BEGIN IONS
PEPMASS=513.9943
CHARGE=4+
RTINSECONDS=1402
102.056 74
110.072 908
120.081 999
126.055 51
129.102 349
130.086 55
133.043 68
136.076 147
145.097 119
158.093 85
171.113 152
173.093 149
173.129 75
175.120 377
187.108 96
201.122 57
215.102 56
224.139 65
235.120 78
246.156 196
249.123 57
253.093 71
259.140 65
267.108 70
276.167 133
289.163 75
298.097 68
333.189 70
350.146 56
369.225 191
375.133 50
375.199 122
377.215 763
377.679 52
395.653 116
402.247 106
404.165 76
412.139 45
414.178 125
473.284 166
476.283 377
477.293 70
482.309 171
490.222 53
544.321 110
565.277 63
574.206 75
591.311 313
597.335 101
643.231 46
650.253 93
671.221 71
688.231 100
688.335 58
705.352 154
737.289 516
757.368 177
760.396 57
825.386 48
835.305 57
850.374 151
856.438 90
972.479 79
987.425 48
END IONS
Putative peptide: (ac)-AKYPHDVVNHLSC(cam)DEAR
Posterior probability: 99%
Molecular formula: C87H133N27O29S; Share of listed intensity explained: 39%; Backbone bonds with an ion: 9 of 16; Protein: Sperm acrosome-associated protein 9 (SPACA9, Q96E40); Organism: Homo sapiens
Labelled peaks: 110.072 [Imm-H], 377.215 [a3], 737.289 [y6], 175.120 [y1], 246.156 [y2], 850.374 [y7], 136.076 [Imm-Y], 375.199 [y3], 650.253 [y5], 158.093 [y1-NH3], 102.056 [Imm-E], 133.043 [Imm-C(cam)], 224.139 [b2-H2O], 350.146 [internal PHD], 490.222 [y4], 377.679 [b6^2], 987.425 [y8]

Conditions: Species of origin: Homo sapiens. The sample: material: ejaculated spermatozoa. Enzyme used for proteolysis: trypsin. Fragmented by HCD.